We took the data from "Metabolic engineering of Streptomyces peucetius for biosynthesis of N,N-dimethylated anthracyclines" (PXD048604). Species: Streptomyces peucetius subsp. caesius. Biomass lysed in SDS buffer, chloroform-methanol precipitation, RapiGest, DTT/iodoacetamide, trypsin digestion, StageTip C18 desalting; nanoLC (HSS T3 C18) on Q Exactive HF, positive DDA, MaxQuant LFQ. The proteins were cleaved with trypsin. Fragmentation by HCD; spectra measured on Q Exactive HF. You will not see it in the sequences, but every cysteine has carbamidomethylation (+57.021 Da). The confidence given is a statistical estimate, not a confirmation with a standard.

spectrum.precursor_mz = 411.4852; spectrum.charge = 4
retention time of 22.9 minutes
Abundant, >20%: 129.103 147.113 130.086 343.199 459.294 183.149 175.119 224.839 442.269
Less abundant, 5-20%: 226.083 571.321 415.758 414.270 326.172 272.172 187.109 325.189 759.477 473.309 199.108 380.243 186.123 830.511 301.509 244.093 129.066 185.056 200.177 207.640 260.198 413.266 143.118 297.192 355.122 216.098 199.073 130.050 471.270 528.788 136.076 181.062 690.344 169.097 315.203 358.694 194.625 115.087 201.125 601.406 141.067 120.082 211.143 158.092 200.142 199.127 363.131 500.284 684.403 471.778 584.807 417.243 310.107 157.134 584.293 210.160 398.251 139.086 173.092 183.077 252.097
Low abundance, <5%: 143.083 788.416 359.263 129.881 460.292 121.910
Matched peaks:
y1 +K	147.113
y2 +I	260.198
y3 +V	359.263
y4 +N	473.309
y5 +K	601.406
y7 +GT	759.477
y7++	380.243
y8 +A	830.511
y8++	415.758
b3 +KVD	343.199
b4 +V	442.269
y1-H2O	129.103
y1-NH3	130.086
y9-H2O++	471.270
y10-NH3++	528.788
b2-H2O	210.160
b2-NH3	211.143
b3-H2O	325.189
b3-NH3	326.172
a2	200.177
a3	315.203
a4	414.270
First choice: KVDVQNEAGTKNVIK, firm
Chemical formula: C70H123N21O24; Calculated monoisotopic mass: 1641.9050 Da; Precursor error: +4.1 ppm; Backbone bonds with an ion: 9 of 14; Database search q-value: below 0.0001